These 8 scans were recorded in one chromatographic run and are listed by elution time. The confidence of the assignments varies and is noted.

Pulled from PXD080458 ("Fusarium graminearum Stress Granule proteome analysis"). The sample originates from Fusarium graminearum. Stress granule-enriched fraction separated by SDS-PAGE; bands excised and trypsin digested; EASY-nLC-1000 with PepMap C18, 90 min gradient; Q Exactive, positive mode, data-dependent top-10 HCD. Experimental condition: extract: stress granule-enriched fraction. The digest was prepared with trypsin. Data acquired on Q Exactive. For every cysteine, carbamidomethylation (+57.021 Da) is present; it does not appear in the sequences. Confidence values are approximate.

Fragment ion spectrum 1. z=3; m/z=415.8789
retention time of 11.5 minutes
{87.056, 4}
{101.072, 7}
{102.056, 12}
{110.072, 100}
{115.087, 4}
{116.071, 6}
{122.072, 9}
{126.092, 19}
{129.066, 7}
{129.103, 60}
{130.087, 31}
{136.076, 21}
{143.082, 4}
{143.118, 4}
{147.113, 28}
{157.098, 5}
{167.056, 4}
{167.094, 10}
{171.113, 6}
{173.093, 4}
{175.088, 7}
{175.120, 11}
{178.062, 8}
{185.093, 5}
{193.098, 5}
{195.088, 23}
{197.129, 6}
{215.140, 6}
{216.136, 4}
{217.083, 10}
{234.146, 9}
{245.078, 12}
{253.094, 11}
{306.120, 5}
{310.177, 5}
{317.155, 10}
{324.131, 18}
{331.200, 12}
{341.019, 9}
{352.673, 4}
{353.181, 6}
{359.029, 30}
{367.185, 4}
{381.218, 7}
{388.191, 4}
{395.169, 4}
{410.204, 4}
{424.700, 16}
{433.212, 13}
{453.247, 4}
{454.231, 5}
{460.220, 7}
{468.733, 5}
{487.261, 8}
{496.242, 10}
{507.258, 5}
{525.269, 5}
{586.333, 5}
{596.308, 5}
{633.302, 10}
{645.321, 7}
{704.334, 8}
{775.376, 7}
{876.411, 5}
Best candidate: (+42.01)-KGAATAAHDAYK, probability 0.90
Precursor error: -0.1 ppm; Share of listed intensity explained: 63%; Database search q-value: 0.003; Taxon: Gibberella zeae
Annotation:
{87.056, 4} [unknown]
{101.072, 7} [int GA-CO]
{102.056, 12} [unknown]
{110.072, 100} [imm H]
{115.087, 4} [int AA-CO]
{116.071, 6} [unknown]
{122.072, 9} [unknown]
{126.092, 19} [unknown]
{129.066, 7} [int GA]
{129.103, 60} [y1-H2O+]
{130.087, 31} [y1-NH3+]
{136.076, 21} [imm Y]
{143.082, 4} [int AA]
{143.118, 4} [a1+]
{147.113, 28} [y1+]
{157.098, 5} [unknown]
{167.056, 4} [unknown]
{167.094, 10} [unknown]
{171.113, 6} [b1+]
{173.093, 4} [int AT]
{175.088, 7} [unknown]
{175.120, 11} [unknown]
{178.062, 8} [unknown]
{185.093, 5} [unknown]
{193.098, 5} [unknown]
{195.088, 23} [unknown]
{197.129, 6} [unknown]
{215.140, 6} [unknown]
{216.136, 4} [unknown]
{217.083, 10} [unknown]
{234.146, 9} [unknown]
{245.078, 12} [unknown]
{253.094, 11} [int HD]
{306.120, 5} [unknown]
{310.177, 5} [y2+]
{317.155, 10} [y5++]
{324.131, 18} [int AHD]
{331.200, 12} [unknown]
{341.019, 9} [unknown]
{352.673, 4} [y6++]
{353.181, 6} [b4-NH3+]
{359.029, 30} [unknown]
{367.185, 4} [b8-NH3++]
{381.218, 7} [y3+]
{388.191, 4} [y7++]
{395.169, 4} [int AAHD]
{410.204, 4} [p-NH3+++]
{424.700, 16} [b9-NH3++]
{433.212, 13} [b9++]
{453.247, 4} [b5-H2O+]
{454.231, 5} [b5-NH3+]
{460.220, 7} [b10-NH3++]
{468.733, 5} [b10++]
{487.261, 8} [unknown]
{496.242, 10} [y4+]
{507.258, 5} [unknown]
{525.269, 5} [b6-NH3+]
{586.333, 5} [unknown]
{596.308, 5} [b7-NH3+]
{633.302, 10} [y5+]
{645.321, 7} [unknown]
{704.334, 8} [y6+]
{775.376, 7} [y7+]
{876.411, 5} [unknown]

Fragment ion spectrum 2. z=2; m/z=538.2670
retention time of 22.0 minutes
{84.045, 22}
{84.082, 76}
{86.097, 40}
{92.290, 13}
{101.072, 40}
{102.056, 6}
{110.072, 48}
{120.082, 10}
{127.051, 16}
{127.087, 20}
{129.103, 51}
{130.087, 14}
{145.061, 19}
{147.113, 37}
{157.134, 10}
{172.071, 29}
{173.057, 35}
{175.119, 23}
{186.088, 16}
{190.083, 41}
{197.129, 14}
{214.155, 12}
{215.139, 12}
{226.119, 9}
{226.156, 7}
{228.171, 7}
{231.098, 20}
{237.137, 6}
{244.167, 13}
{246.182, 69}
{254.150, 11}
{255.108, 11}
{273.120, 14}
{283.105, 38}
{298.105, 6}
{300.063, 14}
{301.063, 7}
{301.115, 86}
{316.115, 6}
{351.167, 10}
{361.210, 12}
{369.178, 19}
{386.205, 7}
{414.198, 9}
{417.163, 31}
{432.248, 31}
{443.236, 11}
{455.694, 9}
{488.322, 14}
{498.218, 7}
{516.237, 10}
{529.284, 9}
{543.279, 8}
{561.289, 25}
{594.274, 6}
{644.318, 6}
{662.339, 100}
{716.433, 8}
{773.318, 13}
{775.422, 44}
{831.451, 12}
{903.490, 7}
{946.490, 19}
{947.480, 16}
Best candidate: N(+0.98)GQITEADVK, probability 0.98
Precursor error: +0.1 ppm; Share of listed intensity explained: 67%; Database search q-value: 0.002; Taxon: Gibberella zeae
Annotation:
{84.045, 22} [imm E-H2O]
{84.082, 76} [imm K-NH3]
{86.097, 40} [imm L/I]
{92.290, 13} [unknown]
{101.072, 40} [imm Q]
{102.056, 6} [imm E]
{110.072, 48} [unknown]
{120.082, 10} [unknown]
{127.051, 16} [unknown]
{127.087, 20} [unknown]
{129.103, 51} [y1-H2O+]
{130.087, 14} [y1-NH3+]
{145.061, 19} [a2+]
{147.113, 37} [y1+]
{157.134, 10} [unknown]
{172.071, 29} [unknown]
{173.057, 35} [b2+]
{175.119, 23} [unknown]
{186.088, 16} [int GQ]
{190.083, 41} [unknown]
{197.129, 14} [int IT-H2O]
{214.155, 12} [unknown]
{215.139, 12} [int IT]
{226.119, 9} [unknown]
{226.156, 7} [unknown]
{228.171, 7} [y2-H2O+]
{231.098, 20} [int TE]
{237.137, 6} [unknown]
{244.167, 13} [unknown]
{246.182, 69} [y2+]
{254.150, 11} [unknown]
{255.108, 11} [unknown]
{273.120, 14} [a3+]
{283.105, 38} [b3-H2O+]
{298.105, 6} [int EAD-H2O]
{300.063, 14} [unknown]
{301.063, 7} [unknown]
{301.115, 86} [b3+]
{316.115, 6} [int EAD]
{351.167, 10} [unknown]
{361.210, 12} [y3+]
{369.178, 19} [unknown]
{386.205, 7} [a4+]
{414.198, 9} [b4+]
{417.163, 31} [int TEAD]
{432.248, 31} [y4+]
{443.236, 11} [y8-H2O++]
{455.694, 9} [unknown]
{488.322, 14} [unknown]
{498.218, 7} [b5-NH3+]
{516.237, 10} [unknown]
{529.284, 9} [unknown]
{543.279, 8} [y5-H2O+]
{561.289, 25} [y5+]
{594.274, 6} [unknown]
{644.318, 6} [unknown]
{662.339, 100} [y6+]
{716.433, 8} [unknown]
{773.318, 13} [unknown]
{775.422, 44} [y7+]
{831.451, 12} [unknown]
{903.490, 7} [y8+]
{946.490, 19} [unknown]
{947.480, 16} [unknown]

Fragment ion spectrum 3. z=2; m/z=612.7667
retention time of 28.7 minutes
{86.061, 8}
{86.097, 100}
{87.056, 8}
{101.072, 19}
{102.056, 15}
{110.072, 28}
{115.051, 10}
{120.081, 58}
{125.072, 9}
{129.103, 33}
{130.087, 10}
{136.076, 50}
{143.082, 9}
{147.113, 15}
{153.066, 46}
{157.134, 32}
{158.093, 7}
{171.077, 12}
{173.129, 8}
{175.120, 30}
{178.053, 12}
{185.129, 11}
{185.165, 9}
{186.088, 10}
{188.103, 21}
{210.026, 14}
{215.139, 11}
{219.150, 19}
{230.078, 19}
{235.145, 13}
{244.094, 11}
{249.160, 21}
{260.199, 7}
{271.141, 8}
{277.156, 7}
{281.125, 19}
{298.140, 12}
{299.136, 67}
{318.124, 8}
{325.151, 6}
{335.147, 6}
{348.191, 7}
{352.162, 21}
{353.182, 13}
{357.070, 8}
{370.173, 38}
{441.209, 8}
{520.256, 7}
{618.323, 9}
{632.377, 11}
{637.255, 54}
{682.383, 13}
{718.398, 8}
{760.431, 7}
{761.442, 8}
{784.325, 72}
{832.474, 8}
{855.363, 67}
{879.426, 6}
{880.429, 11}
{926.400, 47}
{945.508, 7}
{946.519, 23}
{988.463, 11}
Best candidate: (+42.01)-AGQAAFGNMCR, probability 0.80
Annotation:
{86.061, 8} [a1+]
{86.097, 100} [unknown]
{87.056, 8} [imm N]
{101.072, 19} [imm Q]
{102.056, 15} [unknown]
{110.072, 28} [unknown]
{115.051, 10} [unknown]
{120.081, 58} [imm F]
{125.072, 9} [unknown]
{129.103, 33} [unknown]
{130.087, 10} [unknown]
{136.076, 50} [unknown]
{143.082, 9} [a2+]
{147.113, 15} [unknown]
{153.066, 46} [b2-H2O+]
{157.134, 32} [unknown]
{158.093, 7} [y1-NH3+]
{171.077, 12} [b2+]
{173.129, 8} [unknown]
{175.120, 30} [y1+]
{178.053, 12} [unknown]
{185.129, 11} [unknown]
{185.165, 9} [unknown]
{186.088, 10} [int GQ]
{188.103, 21} [unknown]
{210.026, 14} [unknown]
{215.139, 11} [unknown]
{219.150, 19} [unknown]
{230.078, 19} [unknown]
{235.145, 13} [unknown]
{244.094, 11} [unknown]
{249.160, 21} [unknown]
{260.199, 7} [unknown]
{271.141, 8} [a3+]
{277.156, 7} [unknown]
{281.125, 19} [b3-H2O+]
{298.140, 12} [unknown]
{299.136, 67} [b3+]
{318.124, 8} [y2-NH3+]
{325.151, 6} [unknown]
{335.147, 6} [y2+]
{348.191, 7} [unknown]
{352.162, 21} [b4-H2O+]
{353.182, 13} [unknown]
{357.070, 8} [unknown]
{370.173, 38} [b4+]
{441.209, 8} [b5+]
{520.256, 7} [unknown]
{618.323, 9} [unknown]
{632.377, 11} [unknown]
{637.255, 54} [y5+]
{682.383, 13} [unknown]
{718.398, 8} [unknown]
{760.431, 7} [unknown]
{761.442, 8} [unknown]
{784.325, 72} [y6+]
{832.474, 8} [unknown]
{855.363, 67} [y7+]
{879.426, 6} [unknown]
{880.429, 11} [unknown]
{926.400, 47} [y8+]
{945.508, 7} [unknown]
{946.519, 23} [unknown]
{988.463, 11} [unknown]

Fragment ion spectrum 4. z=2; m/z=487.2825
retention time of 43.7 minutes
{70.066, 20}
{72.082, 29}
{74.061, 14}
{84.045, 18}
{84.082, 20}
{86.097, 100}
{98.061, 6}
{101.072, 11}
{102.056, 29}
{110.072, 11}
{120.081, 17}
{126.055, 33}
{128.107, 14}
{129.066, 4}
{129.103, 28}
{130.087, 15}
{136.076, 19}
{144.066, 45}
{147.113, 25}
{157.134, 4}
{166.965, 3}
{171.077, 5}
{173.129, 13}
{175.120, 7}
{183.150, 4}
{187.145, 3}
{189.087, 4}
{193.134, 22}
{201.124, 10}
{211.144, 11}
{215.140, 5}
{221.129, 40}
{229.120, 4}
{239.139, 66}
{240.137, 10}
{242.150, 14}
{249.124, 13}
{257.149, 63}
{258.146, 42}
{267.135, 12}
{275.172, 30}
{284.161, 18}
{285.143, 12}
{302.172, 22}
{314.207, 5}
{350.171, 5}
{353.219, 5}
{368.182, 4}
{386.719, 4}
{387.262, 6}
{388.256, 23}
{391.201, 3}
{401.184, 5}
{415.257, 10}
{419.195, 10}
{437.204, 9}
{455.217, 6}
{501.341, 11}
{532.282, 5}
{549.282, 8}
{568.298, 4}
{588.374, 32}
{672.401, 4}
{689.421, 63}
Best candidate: (+42.01)-ELTSLIQK, probability 0.75
Annotation:
{70.066, 20} [unknown]
{72.082, 29} [unknown]
{74.061, 14} [imm T]
{84.045, 18} [imm E-H2O]
{84.082, 20} [imm K-NH3]
{86.097, 100} [imm L/I]
{98.061, 6} [unknown]
{101.072, 11} [imm Q]
{102.056, 29} [imm E]
{110.072, 11} [unknown]
{120.081, 17} [unknown]
{126.055, 33} [unknown]
{128.107, 14} [unknown]
{129.066, 4} [unknown]
{129.103, 28} [y1-H2O+]
{130.087, 15} [y1-NH3+]
{136.076, 19} [unknown]
{144.066, 45} [a1+]
{147.113, 25} [y1+]
{157.134, 4} [unknown]
{166.965, 3} [unknown]
{171.077, 5} [int TS-H2O]
{173.129, 13} [int SL-CO]
{175.120, 7} [unknown]
{183.150, 4} [unknown]
{187.145, 3} [int LT-CO]
{189.087, 4} [int TS]
{193.134, 22} [unknown]
{201.124, 10} [int SL]
{211.144, 11} [unknown]
{215.140, 5} [int LT]
{221.129, 40} [unknown]
{229.120, 4} [unknown]
{239.139, 66} [unknown]
{240.137, 10} [unknown]
{242.150, 14} [int IQ]
{249.124, 13} [unknown]
{257.149, 63} [a2+]
{258.146, 42} [y2-NH3+]
{267.135, 12} [b2-H2O+]
{275.172, 30} [y2+]
{284.161, 18} [int LTS-H2O]
{285.143, 12} [b2+]
{302.172, 22} [int LTS]
{314.207, 5} [int SLI]
{350.171, 5} [unknown]
{353.219, 5} [unknown]
{368.182, 4} [b3-H2O+]
{386.719, 4} [unknown]
{387.262, 6} [unknown]
{388.256, 23} [y3+]
{391.201, 3} [unknown]
{401.184, 5} [unknown]
{415.257, 10} [int LTSL]
{419.195, 10} [unknown]
{437.204, 9} [unknown]
{455.217, 6} [b4-H2O+]
{501.341, 11} [y4+]
{532.282, 5} [unknown]
{549.282, 8} [unknown]
{568.298, 4} [b5-H2O+]
{588.374, 32} [y5+]
{672.401, 4} [y6-NH3+]
{689.421, 63} [y6+]

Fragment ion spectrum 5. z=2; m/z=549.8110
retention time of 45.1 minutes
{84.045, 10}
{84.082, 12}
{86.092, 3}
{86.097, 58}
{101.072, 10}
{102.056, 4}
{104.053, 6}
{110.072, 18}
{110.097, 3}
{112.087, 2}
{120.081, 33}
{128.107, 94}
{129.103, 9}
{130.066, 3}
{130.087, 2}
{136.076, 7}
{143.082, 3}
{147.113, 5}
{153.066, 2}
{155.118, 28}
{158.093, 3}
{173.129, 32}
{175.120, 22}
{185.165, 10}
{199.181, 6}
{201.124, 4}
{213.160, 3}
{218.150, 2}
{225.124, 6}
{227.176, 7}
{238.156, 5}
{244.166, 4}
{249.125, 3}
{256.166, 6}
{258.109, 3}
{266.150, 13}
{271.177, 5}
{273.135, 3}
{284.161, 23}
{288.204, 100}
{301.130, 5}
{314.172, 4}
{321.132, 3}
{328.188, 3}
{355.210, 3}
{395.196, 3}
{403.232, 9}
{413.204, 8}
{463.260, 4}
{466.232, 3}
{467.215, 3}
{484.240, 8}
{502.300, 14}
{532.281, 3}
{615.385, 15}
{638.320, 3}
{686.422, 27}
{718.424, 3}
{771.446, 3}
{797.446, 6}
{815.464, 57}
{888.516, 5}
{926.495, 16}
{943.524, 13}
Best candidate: (+42.01)-LQEAIVDIR, probability 0.85
Precursor error: -0.6 ppm; Share of listed intensity explained: 70%; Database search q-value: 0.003; Taxon: Gibberella zeae
Annotation:
{84.045, 10} [imm E-H2O]
{84.082, 12} [unknown]
{86.092, 3} [unknown]
{86.097, 58} [imm L/I]
{101.072, 10} [imm Q]
{102.056, 4} [imm E]
{104.053, 6} [unknown]
{110.072, 18} [unknown]
{110.097, 3} [unknown]
{112.087, 2} [imm R-NH3]
{120.081, 33} [unknown]
{128.107, 94} [a1+]
{129.103, 9} [unknown]
{130.066, 3} [unknown]
{130.087, 2} [unknown]
{136.076, 7} [unknown]
{143.082, 3} [unknown]
{147.113, 5} [unknown]
{153.066, 2} [unknown]
{155.118, 28} [unknown]
{158.093, 3} [y1-NH3+]
{173.129, 32} [unknown]
{175.120, 22} [y1+]
{185.165, 10} [int IV-CO]
{199.181, 6} [unknown]
{201.124, 4} [unknown]
{213.160, 3} [int IV]
{218.150, 2} [unknown]
{225.124, 6} [unknown]
{227.176, 7} [unknown]
{238.156, 5} [unknown]
{244.166, 4} [unknown]
{249.125, 3} [unknown]
{256.166, 6} [a2+]
{258.109, 3} [int QE]
{266.150, 13} [b2-H2O+]
{271.177, 5} [y2-NH3+]
{273.135, 3} [unknown]
{284.161, 23} [b2+]
{288.204, 100} [y2+]
{301.130, 5} [unknown]
{314.172, 4} [int EAI]
{321.132, 3} [unknown]
{328.188, 3} [int IVD]
{355.210, 3} [unknown]
{395.196, 3} [b3-H2O+]
{403.232, 9} [y3+]
{413.204, 8} [b3+]
{463.260, 4} [y8-H2O++]
{466.232, 3} [b4-H2O+]
{467.215, 3} [b4-NH3+]
{484.240, 8} [b4+]
{502.300, 14} [y4+]
{532.281, 3} [unknown]
{615.385, 15} [y5+]
{638.320, 3} [unknown]
{686.422, 27} [y6+]
{718.424, 3} [unknown]
{771.446, 3} [unknown]
{797.446, 6} [y7-H2O+]
{815.464, 57} [y7+]
{888.516, 5} [unknown]
{926.495, 16} [y8-NH3+]
{943.524, 13} [y8+]

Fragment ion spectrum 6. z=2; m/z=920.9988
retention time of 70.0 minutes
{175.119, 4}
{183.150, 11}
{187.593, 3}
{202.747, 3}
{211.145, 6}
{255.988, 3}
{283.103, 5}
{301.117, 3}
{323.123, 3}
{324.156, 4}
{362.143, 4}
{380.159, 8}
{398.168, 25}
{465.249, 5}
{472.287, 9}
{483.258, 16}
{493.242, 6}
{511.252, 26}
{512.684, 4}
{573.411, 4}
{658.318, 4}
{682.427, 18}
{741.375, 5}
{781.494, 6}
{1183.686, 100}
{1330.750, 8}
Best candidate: (+42.01)-SGGGPLFPGTFVPLPLSR, probability 0.35
Annotation:
{175.119, 4} [y1+]
{183.150, 11} [int PL-CO]
{187.593, 3} [unknown]
{202.747, 3} [unknown]
{211.145, 6} [int PL]
{255.988, 3} [unknown]
{283.103, 5} [b4-H2O+]
{301.117, 3} [b4+]
{323.123, 3} [unknown]
{324.156, 4} [unknown]
{362.143, 4} [unknown]
{380.159, 8} [b5-H2O+]
{398.168, 25} [b5+]
{465.249, 5} [unknown]
{472.287, 9} [y4+]
{483.258, 16} [a6+]
{493.242, 6} [b6-H2O+]
{511.252, 26} [b6+]
{512.684, 4} [unknown]
{573.411, 4} [unknown]
{658.318, 4} [b7+]
{682.427, 18} [y6+]
{741.375, 5} [unknown]
{781.494, 6} [y7+]
{1183.686, 100} [y11+]
{1330.750, 8} [y12+]

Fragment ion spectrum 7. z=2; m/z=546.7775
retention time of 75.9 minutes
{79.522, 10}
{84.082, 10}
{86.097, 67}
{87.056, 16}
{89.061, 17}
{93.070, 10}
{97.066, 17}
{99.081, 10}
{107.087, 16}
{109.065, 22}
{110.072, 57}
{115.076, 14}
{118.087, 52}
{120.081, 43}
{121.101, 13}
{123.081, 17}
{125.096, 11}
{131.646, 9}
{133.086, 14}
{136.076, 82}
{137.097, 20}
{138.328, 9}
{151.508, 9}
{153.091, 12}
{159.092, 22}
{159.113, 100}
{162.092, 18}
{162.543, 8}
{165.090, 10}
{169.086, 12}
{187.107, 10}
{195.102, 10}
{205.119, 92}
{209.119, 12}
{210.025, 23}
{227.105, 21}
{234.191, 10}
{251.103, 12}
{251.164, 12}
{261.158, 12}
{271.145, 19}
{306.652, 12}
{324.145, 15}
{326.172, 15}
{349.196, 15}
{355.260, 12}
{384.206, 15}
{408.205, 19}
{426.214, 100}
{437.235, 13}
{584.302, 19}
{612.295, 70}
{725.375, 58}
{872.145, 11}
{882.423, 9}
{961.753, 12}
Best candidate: (+42.01)-FVHWLYSV, probability 0.85
Precursor error: -3.3 ppm; Share of listed intensity explained: 58%; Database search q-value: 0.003; Taxon: Gibberella zeae
Annotation:
{79.522, 10} [unknown]
{84.082, 10} [unknown]
{86.097, 67} [imm L/I]
{87.056, 16} [unknown]
{89.061, 17} [unknown]
{93.070, 10} [unknown]
{97.066, 17} [unknown]
{99.081, 10} [unknown]
{107.087, 16} [unknown]
{109.065, 22} [unknown]
{110.072, 57} [imm H]
{115.076, 14} [unknown]
{118.087, 52} [y1+]
{120.081, 43} [imm F]
{121.101, 13} [unknown]
{123.081, 17} [unknown]
{125.096, 11} [unknown]
{131.646, 9} [unknown]
{133.086, 14} [unknown]
{136.076, 82} [imm Y]
{137.097, 20} [unknown]
{138.328, 9} [unknown]
{151.508, 9} [unknown]
{153.091, 12} [unknown]
{159.092, 22} [imm W]
{159.113, 100} [unknown]
{162.092, 18} [a1+]
{162.543, 8} [unknown]
{165.090, 10} [unknown]
{169.086, 12} [unknown]
{187.107, 10} [y2-H2O+]
{195.102, 10} [unknown]
{205.119, 92} [y2+]
{209.119, 12} [unknown]
{210.025, 23} [unknown]
{227.105, 21} [unknown]
{234.191, 10} [unknown]
{251.103, 12} [int YS]
{251.164, 12} [unknown]
{261.158, 12} [a2+]
{271.145, 19} [b2-H2O+]
{306.652, 12} [b4++]
{324.145, 15} [int HW]
{326.172, 15} [unknown]
{349.196, 15} [unknown]
{355.260, 12} [unknown]
{384.206, 15} [unknown]
{408.205, 19} [b3-H2O+]
{426.214, 100} [b3+]
{437.235, 13} [int HWL]
{584.302, 19} [a4+]
{612.295, 70} [b4+]
{725.375, 58} [b5+]
{872.145, 11} [unknown]
{882.423, 9} [unknown]
{961.753, 12} [unknown]

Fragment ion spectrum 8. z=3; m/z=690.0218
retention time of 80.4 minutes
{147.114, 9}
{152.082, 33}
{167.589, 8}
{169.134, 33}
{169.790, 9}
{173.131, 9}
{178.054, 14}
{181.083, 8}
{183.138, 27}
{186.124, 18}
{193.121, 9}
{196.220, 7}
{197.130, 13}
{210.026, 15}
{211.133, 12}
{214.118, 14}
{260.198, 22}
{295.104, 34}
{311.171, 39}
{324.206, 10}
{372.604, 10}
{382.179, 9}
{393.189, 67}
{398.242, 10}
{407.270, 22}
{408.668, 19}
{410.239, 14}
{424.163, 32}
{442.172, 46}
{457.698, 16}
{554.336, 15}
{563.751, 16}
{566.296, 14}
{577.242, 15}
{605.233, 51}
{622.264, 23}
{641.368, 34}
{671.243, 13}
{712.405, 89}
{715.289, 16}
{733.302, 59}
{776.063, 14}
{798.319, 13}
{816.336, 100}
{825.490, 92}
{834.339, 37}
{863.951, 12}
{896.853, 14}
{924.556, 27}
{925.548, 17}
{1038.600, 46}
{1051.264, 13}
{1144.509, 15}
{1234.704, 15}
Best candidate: (+42.01)-HDFYQTPVNVIASFFLK, probability 0.90
Precursor error: -1.4 ppm; Share of listed intensity explained: 73%; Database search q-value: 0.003; Taxon: Gibberella zeae
Annotation:
{147.114, 9} [y1+]
{152.082, 33} [a1+]
{167.589, 8} [unknown]
{169.134, 33} [int PV-CO]
{169.790, 9} [unknown]
{173.131, 9} [unknown]
{178.054, 14} [unknown]
{181.083, 8} [unknown]
{183.138, 27} [unknown]
{186.124, 18} [int VN-CO]
{193.121, 9} [unknown]
{196.220, 7} [unknown]
{197.130, 13} [int PV]
{210.026, 15} [unknown]
{211.133, 12} [unknown]
{214.118, 14} [int VN]
{260.198, 22} [y2+]
{295.104, 34} [b2+]
{311.171, 39} [int PVN]
{324.206, 10} [unknown]
{372.604, 10} [unknown]
{382.179, 9} [int SFF]
{393.189, 67} [unknown]
{398.242, 10} [int NVIA]
{407.270, 22} [y3+]
{408.668, 19} [b6-H2O++]
{410.239, 14} [int PVNV]
{424.163, 32} [b3-H2O+]
{442.172, 46} [b3+]
{457.698, 16} [unknown]
{554.336, 15} [y4+]
{563.751, 16} [b9-H2O++]
{566.296, 14} [unknown]
{577.242, 15} [a4+]
{605.233, 51} [b4+]
{622.264, 23} [unknown]
{641.368, 34} [y5+]
{671.243, 13} [unknown]
{712.405, 89} [y6+]
{715.289, 16} [b5-H2O+]
{733.302, 59} [b5+]
{776.063, 14} [unknown]
{798.319, 13} [unknown]
{816.336, 100} [b6-H2O+]
{825.490, 92} [y7+]
{834.339, 37} [b6+]
{863.951, 12} [unknown]
{896.853, 14} [unknown]
{924.556, 27} [y8+]
{925.548, 17} [unknown]
{1038.600, 46} [y9+]
{1051.264, 13} [unknown]
{1144.509, 15} [b9+]
{1234.704, 15} [unknown]